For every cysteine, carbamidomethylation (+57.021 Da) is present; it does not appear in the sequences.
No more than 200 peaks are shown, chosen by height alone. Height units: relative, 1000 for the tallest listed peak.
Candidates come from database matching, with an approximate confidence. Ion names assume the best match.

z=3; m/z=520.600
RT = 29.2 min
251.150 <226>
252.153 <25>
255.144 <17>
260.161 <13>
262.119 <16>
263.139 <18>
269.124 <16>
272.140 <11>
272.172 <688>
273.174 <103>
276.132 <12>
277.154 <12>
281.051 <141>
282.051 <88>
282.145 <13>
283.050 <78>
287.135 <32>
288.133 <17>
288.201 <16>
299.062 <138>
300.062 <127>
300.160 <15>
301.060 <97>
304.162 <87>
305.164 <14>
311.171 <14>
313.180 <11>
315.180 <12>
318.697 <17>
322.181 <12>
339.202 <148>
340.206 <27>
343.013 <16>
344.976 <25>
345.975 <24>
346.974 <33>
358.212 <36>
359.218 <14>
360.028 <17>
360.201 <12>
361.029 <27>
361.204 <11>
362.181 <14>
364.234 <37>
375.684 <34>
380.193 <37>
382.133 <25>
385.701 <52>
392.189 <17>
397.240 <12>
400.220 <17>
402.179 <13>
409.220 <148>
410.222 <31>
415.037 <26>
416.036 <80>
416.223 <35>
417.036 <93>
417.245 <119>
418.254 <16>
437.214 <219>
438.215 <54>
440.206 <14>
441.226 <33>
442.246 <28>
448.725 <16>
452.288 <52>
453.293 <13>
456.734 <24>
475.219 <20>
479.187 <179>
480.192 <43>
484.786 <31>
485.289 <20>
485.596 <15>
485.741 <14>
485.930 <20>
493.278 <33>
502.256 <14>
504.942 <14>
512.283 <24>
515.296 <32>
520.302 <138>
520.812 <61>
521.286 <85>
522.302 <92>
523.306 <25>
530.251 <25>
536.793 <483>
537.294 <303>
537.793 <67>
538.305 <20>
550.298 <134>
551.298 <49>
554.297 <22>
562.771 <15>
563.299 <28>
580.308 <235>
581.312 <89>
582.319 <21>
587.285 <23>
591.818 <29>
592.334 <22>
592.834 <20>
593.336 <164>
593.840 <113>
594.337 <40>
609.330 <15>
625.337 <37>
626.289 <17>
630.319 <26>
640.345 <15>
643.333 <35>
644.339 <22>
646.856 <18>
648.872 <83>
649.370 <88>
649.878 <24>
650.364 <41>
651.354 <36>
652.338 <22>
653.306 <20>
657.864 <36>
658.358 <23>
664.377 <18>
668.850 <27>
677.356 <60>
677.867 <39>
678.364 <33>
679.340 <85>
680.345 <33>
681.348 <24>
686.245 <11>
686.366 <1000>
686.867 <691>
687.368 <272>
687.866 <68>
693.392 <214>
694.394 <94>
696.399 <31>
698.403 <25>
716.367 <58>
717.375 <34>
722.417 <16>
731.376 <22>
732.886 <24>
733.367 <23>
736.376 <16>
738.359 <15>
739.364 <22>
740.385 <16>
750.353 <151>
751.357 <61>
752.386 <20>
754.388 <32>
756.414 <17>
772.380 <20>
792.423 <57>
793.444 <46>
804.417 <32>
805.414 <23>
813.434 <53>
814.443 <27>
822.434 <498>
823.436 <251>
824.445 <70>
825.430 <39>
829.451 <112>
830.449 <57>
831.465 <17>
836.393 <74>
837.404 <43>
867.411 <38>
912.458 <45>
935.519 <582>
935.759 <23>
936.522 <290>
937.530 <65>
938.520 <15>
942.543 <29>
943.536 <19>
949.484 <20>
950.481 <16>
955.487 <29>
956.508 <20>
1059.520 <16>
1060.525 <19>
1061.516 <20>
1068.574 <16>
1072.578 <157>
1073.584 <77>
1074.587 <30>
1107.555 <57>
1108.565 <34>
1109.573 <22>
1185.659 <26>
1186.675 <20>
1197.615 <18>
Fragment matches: y(2) +ER 304.16 | y(3) +I 417.25 | y(4) +Y 580.31 | y(5) +I 693.39 | y(6) +E 822.43 | y(7) +L 935.52 | y(8) +H 1072.58 | y(8)++ 536.79 | y(9) +L 1185.66 | y(9)++ 593.34 | y(11)++ +GE 686.37 | b(7) 738.36 | y(2)-NH3 287.14 | y(3)-NH3 400.22 | y(4)-NH3++ 282.15 | y(6)-H2O 804.42 | y(11)-H2O++ 677.36 | int(LH) 251.15 | int(IY) 277.15 | int(ELH-H2O) 362.18 | int(LHL) 364.23 | int(ELH) 380.19 | int(GELH) 437.21 | int(ELHL) 493.28 | int(LH) M+1 252.15 | y(2) M+1 305.16 | int(GELH) M+1 438.22 | y(8)++ M+1 537.29 | y(8)++ M+2 537.79 | y(4) M+1 581.31 | y(4) M+2 582.32 | y(9)++ M+1 593.84 | y(9)++ M+2 594.34 | y(11)++ M+1 686.87 | y(11)++ M+2 687.37 | y(11)++ M+3 687.87 | y(5) M+1 694.39 | y(6)-H2O M+1 805.41 | y(6) M+1 823.44 | y(6) M+2 824.45 | y(7) M+1 936.52 | y(7) M+2 937.53 | y(8) M+1 1073.58 | y(8) M+2 1074.59
Suggested sequence: GMGELHLEIYIER 0.99
PTMs: none
Theoretical neutral mass: 1558.7814 Da
Cleavages seen: 9 of 12
Protein match: Elongation factor G 1 (fusA1, Q1D9P5)
Location: 452-464
Organism: Myxococcus xanthus
Likely interfering peptide: IGAVHSVVFGGFSAEALHER/4 at m/z 521.52, with y(5) 625.34 | b(7) 664.38 | y(6) 754.39 | y(8) 912.46 | y(9) 1059.52

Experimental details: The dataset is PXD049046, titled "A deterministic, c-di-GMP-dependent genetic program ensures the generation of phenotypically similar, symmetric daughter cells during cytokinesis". The sample is from Myxococcus xanthus. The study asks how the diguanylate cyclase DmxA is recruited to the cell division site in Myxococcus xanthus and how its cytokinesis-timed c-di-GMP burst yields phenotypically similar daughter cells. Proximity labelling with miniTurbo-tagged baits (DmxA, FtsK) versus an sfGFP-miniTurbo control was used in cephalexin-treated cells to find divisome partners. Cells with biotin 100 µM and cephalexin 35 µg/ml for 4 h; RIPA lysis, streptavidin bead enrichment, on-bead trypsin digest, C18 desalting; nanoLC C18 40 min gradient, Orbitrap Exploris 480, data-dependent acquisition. The sample: material: cells; treatment: biotin 100 µM and cephalexin 35 µg/ml; time: 4 h; medium: 1% CTT liquid medium; extract: streptavidin enrichment of biotinylated proteins, on-bead tryptic digest. Proteins were proteolysed with trypsin. The instrument in this experiment was Orbitrap Exploris 480; ions were fragmented by HCD.